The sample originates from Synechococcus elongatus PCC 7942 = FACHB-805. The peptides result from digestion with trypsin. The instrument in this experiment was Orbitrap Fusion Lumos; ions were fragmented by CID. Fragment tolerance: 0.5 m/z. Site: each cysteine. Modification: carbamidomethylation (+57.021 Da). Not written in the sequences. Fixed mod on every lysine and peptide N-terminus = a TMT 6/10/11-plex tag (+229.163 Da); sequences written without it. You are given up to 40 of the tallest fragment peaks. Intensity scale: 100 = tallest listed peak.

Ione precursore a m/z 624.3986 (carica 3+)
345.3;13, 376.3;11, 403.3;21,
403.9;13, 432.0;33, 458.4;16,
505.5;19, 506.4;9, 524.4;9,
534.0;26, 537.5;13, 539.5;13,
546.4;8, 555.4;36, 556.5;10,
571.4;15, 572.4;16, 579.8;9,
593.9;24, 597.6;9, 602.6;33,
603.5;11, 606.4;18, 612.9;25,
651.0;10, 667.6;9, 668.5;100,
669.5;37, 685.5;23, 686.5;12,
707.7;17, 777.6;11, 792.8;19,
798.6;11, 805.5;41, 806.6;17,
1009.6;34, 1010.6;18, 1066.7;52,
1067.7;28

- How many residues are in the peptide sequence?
  15 residues long.

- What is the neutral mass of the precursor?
  It comes to 1870.174 Da, via (m/z − 1.00728) × 3.

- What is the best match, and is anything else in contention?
  ILVLHGPNLNLLGLR (confidence 99%)

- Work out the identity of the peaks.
  * 668.5 = b4+
* 1066.7 = y10+
* 805.5 = b5+
* 669.5 = b4+ isotope
* 555.4 = b3+
* 1009.6 = y9+
* 432.0 = b6++
* 602.6 = y11++
* 1067.7 = y10+ isotope
* 534.0 = y10++
* 593.9 = b9++
* 685.5 = y6+
* 403.3 = b5++
* 505.5 = y9++
* 792.8 = b13++
* 1010.6 = y9+ isotope
* 707.7 = b11++
* 806.6 = b5+ isotope
* 458.4 = y4+
* 571.4 = y5+
* 345.3 = y3+
* 537.5 = b8++
* 686.5 = y6+ isotope
* 798.6 = y7+
* 777.6 = a5+
* 651.0 = b10++
* 556.5 = b3+ isotope

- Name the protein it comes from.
  3-dehydroquinate dehydratase (aroQ, Q31PS4), residues 4 to 18.